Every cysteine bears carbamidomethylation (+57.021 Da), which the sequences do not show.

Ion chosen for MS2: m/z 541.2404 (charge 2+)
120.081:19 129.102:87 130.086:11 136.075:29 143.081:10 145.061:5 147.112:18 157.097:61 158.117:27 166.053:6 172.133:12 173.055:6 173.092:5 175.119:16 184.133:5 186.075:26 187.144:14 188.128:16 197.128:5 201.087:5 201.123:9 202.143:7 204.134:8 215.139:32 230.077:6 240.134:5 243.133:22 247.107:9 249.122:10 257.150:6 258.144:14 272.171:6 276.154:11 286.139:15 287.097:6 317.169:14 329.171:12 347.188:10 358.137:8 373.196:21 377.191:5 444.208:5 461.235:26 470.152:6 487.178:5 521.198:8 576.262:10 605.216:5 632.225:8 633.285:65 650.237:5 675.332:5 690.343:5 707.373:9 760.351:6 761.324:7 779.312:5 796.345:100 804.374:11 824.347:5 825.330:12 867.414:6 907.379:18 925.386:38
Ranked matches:
- [Carbamyl]-LEYGDNAEK (confident, 99%)
Modified residues: carbamylation on the N-terminus | Formula: C45H68N12O19 | Monoisotopic mass: 1080.4724 Da | Error: -5.7 ppm | Explained intensity: 57% | Bond coverage: 8 of 8 | Observed mass: 1080.466 Da | Order taken from the database: none
Explained peaks:
147.112 → y1
276.154 → y2
347.188 → y3
461.235 → y4
576.262 → y5
633.285 → y6
796.345 → y7
925.386 → y8
157.097 → b1
286.139 → b2
130.086 → y1-NH3
444.208 → y4-NH3
779.312 → y7-NH3
907.379 → y8-H2O
129.102 → a1
258.144 → a2
145.061 → int. GD-CO
173.055 → int. GD
173.092 → int. AE-CO
201.087 → int. AE
230.077 → int. DN
287.097 → int. GDN
358.137 → int. GDNA
136.075 → immonium Y

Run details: Sample from Homo sapiens. Recorded for this sample: run type: fraction series; strain: HEK293; material: cells; dose: 250 µg peptide; fraction: 01. Proteins were subjected to digestion with trypsin. Peptide fragmentation: HCD.